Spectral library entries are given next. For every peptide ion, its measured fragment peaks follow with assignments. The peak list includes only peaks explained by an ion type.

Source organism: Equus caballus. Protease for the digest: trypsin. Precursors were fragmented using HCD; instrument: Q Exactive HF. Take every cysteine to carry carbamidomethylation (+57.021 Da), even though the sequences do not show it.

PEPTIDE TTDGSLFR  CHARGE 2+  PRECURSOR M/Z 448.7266
120.081   936 <imm. F>
175.105   3557 <a2>
185.092   1142 <b2-H2O>
203.102   1790 <b2>
217.082   408 <internal TD>
300.119   322 <b3-H2O>
305.160   526 <y2-NH3>
322.187   572 <y2>
435.271   706 <y3>
522.303   699 <y4>
579.325   5825 <y5>
676.340   576 <y6-H2O>
694.352   10000 <y6>
777.388   500 <y7-H2O>
795.400   1790 <y7>
Chance of being right: 99%

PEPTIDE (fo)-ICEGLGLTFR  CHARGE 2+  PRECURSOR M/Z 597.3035
133.043   3237 <imm. C(cam)>
142.087   544 <b1>
175.119   1796 <y1>
272.068   408 <internal CE-H2O>
284.105   649 <b2-H2O>
290.079   1616 <internal CE>
302.117   4424 <b2>
305.160   715 <y2-NH3>
322.188   783 <y2>
347.102   954 <internal CEG>
406.211   434 <y3-NH3>
413.151   476 <b3-H2O>
423.234   2336 <y3>
431.159   2135 <b3>
470.171   2216 <b4-H2O>
488.181   3779 <b4>
536.320   1318 <y4>
588.298   1632 <precursor-H2O++>
593.340   10000 <y5>
706.423   2228 <y6>
763.446   7930 <y7>
874.476   820 <y8-H2O>
892.488   4668 <y8>
Chance of being right: 90%